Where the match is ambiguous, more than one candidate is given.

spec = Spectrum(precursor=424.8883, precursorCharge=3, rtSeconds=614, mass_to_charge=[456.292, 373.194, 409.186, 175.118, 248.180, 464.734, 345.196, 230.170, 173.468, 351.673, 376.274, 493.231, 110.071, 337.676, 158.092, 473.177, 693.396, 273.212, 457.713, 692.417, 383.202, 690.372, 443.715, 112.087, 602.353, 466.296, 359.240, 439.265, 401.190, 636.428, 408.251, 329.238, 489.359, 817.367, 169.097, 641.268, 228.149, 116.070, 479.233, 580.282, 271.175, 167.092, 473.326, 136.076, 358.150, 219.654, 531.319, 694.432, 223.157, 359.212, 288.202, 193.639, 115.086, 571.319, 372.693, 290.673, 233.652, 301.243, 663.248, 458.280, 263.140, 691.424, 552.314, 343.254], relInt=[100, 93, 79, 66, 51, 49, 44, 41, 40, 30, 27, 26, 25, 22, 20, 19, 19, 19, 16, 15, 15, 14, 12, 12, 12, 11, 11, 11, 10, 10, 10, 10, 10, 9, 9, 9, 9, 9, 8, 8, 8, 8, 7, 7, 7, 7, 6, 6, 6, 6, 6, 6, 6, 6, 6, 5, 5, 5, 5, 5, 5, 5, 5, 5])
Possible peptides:
1. (+229.16)-DYH(+57.02)DPALR (strong)
Elemental formula: C53[13C]4H86N15[15N]O17; Matched intensity: 53%; Backbone bonds with an ion: 7 of 7; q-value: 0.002; Organism: Chaetomium thermophilum; Precursor neutral mass: 1271.643 Da; Stretches of unproven order: none
Annotation:
* 110.071 = immonium H
* 112.087 = immonium R-NH3
* 136.076 = immonium Y
* 158.092 = y1-NH3
* 169.097 = int PA
* 175.118 = y1
* 230.170 = intact tag
* 271.175 = y2-NH3
* 288.202 = y2
* 345.196 = b1
* 351.673 = b3++
* 358.150 = int YH(+57.02)
* 359.240 = y3
* 383.202 = y6++
* 409.186 = b4++
* 439.265 = y4-NH3
* 456.292 = y4
* 457.713 = b5++
* 464.734 = y7++
* 473.177 = int YH(+57.02)D
* 493.231 = b6++
* 571.319 = y5
* 817.367 = b4

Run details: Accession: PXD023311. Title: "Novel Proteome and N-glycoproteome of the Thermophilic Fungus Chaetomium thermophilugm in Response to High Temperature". The sample material stems from Thermochaetoides thermophila. Recorded for this sample: strain: CGMCC 3.17990; material: mycelium; medium: CCM medium; time: 3 days growth; temperature: 30, 50 and 55 °C mixed in one TMT set; fraction: 4. The peptides result from digestion with trypsin. MS instrument: Q Exactive Plus | fragmentation: HCD.